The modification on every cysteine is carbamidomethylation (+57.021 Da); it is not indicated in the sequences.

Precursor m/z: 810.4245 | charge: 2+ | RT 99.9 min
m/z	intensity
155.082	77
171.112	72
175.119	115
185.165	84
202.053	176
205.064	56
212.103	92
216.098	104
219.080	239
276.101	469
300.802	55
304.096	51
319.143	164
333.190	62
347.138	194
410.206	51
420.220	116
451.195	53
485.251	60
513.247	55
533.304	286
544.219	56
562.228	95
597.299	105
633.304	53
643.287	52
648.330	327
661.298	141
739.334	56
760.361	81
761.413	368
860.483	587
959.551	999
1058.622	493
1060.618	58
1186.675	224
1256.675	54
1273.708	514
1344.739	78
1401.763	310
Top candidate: AM(+15.99)GASQVVVIDLSASR (0.99)
Calculated mass: 1618.8349 Da
Intensity explained: 89%
Backbone bonds with an ion: 13 of 15
Species: Rattus norvegicus
Neutral mass: 1618.834 Da
Residues the ladder does not order: A1-M2, A14-S15
Ions assigned:
175.119: y1
333.190: y3
420.220: y4
533.304: y5
648.330: y6
761.413: y7
860.483: y8
959.551: y9
1058.622: y10
1186.675: y11
1273.708: y12
1344.739: y13
1401.763: y14
219.080: b2
276.101: b3
347.138: b4
562.228: b6
661.298: b7
760.361: b8
1256.675: y12-NH3
155.082: b2-CH4SO
212.103: b3-CH4SO
544.219: b6-H2O
597.299: b7-CH4SO
643.287: b7-H2O
319.143: a4
633.304: a7
205.064: int. M(+15.99)G
216.098: int. SQ

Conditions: Organism of origin: Rattus norvegicus. Experimental condition: strain: Sprague-Dawley; material: liver; treatment: disulfiram; dose: 100 mg/kg body weight; medium: standard diet; time: 12 weeks. Digestion was done with trypsin. The fragmentation method was HCD, and the measurements were made on Q Exactive.